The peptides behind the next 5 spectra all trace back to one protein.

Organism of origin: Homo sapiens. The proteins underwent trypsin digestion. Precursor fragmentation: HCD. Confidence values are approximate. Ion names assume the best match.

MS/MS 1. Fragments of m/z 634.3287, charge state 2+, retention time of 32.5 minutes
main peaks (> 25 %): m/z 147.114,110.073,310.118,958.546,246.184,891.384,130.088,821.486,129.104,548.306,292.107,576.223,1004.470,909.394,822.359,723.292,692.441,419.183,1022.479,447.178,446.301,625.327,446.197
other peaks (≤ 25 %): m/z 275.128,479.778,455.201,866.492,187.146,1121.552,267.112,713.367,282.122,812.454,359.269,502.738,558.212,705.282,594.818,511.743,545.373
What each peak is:
  147.114 y1
  246.184 y2
  359.269 y3
  446.301 y4
  545.373 y5
  692.441 y6
  821.486 y7
  958.546 y8
  479.778 y8^2
  548.306 y9^2
  310.118 b3
  447.178 b4
  576.223 b5
  723.292 b6
  822.359 b7
  909.394 b8
  455.201 b8^2
  1022.479 b9
  511.743 b9^2
  1121.552 b10
  129.104 y1-H2O
  130.088 y1-NH3
  292.107 b3-H2O
  558.212 b5-H2O
  705.282 b6-H2O
  891.384 b8-H2O
  446.197 b8-H2O^2
  1004.470 b9-H2O
  502.738 b9-H2O^2
  282.122 a3
  419.183 a4
  625.327 precursor-H2O^2
  267.112 internal-HE
  275.128 internal-HH
  110.073 imm H
Possible peptides:
- GN[+0.9840]HHEFVSLVK	99%

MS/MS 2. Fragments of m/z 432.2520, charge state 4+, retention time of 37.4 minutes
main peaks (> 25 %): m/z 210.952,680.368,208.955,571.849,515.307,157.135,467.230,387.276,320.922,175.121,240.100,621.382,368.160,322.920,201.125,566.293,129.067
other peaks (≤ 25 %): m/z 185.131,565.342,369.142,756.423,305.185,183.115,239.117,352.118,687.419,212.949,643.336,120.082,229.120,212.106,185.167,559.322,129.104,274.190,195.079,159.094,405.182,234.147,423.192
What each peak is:
  175.121 y1
  274.190 y2
  387.276 y3
  559.322 y5
  687.419 y6
  515.307 y8^2
  571.849 y9^2
  621.382 y10^2
  239.117 b2-H2O
  240.100 b2-NH3
  368.160 b3-H2O
  369.142 b3-NH3
  467.230 b4-H2O
  566.293 b5-H2O
  680.368 b6-NH3
  201.125 internal-EV-CO
  229.120 internal-EV
  159.094 imm W
Possible peptides:
- QQEVVLWRKGDIVR	99%

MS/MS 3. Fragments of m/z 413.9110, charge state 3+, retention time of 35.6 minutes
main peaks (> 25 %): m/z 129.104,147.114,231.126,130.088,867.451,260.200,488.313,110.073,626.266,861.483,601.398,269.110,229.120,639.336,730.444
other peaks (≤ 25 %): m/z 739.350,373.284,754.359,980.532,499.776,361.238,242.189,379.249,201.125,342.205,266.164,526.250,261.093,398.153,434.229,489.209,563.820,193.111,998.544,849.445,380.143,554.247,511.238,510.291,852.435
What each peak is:
  147.114 y1
  260.200 y2
  373.284 y3
  488.313 y4
  601.398 y5
  730.444 y6
  861.483 y7
  998.544 y8
  499.776 y8^2
  563.820 y9^2
  242.189 b2
  379.249 b3
  510.291 b4
  639.336 b5
  867.451 b7
  434.229 b7^2
  980.532 b8
  129.104 y1-H2O
  130.088 y1-NH3
  361.238 b3-H2O
  849.445 b7-H2O
  201.125 internal-ID-CO
  229.120 internal-ID
  261.093 internal-ME
  266.164 internal-KH
  269.110 internal-HM
  342.205 internal-IDI
  380.143 internal-HME-H2O
  398.153 internal-HME
  489.209 internal-MEID
  511.238 internal-HMEI
  526.250 internal-KHME
  110.073 imm H
Possible peptides:
- IKHMEIDIIK	99%

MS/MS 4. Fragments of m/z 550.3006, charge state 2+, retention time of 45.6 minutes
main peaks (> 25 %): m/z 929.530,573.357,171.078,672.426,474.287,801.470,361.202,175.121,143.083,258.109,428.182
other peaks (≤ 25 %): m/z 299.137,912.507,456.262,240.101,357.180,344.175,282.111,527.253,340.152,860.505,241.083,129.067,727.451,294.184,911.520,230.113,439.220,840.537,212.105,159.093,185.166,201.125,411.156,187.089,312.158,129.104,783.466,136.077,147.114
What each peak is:
  175.121 y1
  361.202 y2
  474.287 y3
  573.357 y4
  672.426 y5
  801.470 y6
  929.530 y7
  171.078 b1
  299.137 b2
  428.182 b3
  527.253 b4
  344.175 y2-NH3
  783.466 y6-H2O
  911.520 y7-H2O
  912.507 y7-NH3
  456.262 y7-H2O^2
  282.111 b2-NH3
  411.156 b3-NH3
  143.083 a1
  240.101 internal-QE-H2O
  258.109 internal-QE
  357.180 internal-QEV
  159.093 imm W
Possible peptides:
- [+42.0106]-QQEVVLWR	99%

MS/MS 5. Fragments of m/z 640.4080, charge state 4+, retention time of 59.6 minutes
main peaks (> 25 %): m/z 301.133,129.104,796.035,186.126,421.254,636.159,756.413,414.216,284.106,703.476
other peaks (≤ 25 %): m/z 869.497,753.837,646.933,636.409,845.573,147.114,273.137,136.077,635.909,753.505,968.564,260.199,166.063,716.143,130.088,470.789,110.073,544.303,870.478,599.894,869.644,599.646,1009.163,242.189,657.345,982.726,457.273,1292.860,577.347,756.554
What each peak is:
  147.114 y1
  260.199 y2
  756.554 y6
  869.644 y7
  982.726 y8
  1292.860 y10
  646.933 y10^2
  703.476 y11^2
  796.035 y13^2
  845.573 y14^2
  1009.163 y17^2
  753.505 y19^3
  599.646 y20^4
  301.133 b2
  414.216 b3
  657.345 b5
  756.413 b6
  869.497 b7
  968.564 b8
  577.347 b10^2
  129.104 y1-H2O
  130.088 y1-NH3
  242.189 y2-H2O
  273.137 a2
  635.909 precursor-H2O^4
  636.159 precursor-NH3^4
  186.126 internal-GK
  110.073 imm H
  136.077 imm Y
  599.894 y20^4 13C
  636.409 precursor-NH3^4 13C
  753.837 y19^3 13C
Possible peptides:
- YHLKDVIVGKIYFLLVRIKIK	99%

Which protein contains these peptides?
Vacuolar protein sorting-associated protein 26B (VPS26B, Q4G0F5).

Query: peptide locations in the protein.
GNHHEFVSLVK (81-91), YHLKDVIVGKIYFLLVRIKIK (183-203), IKHMEIDIIK (202-211), QQEVVLWR (287-294), QQEVVLWRKGDIVR (287-300).

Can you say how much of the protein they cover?
54 of the 336 residues, or 16%.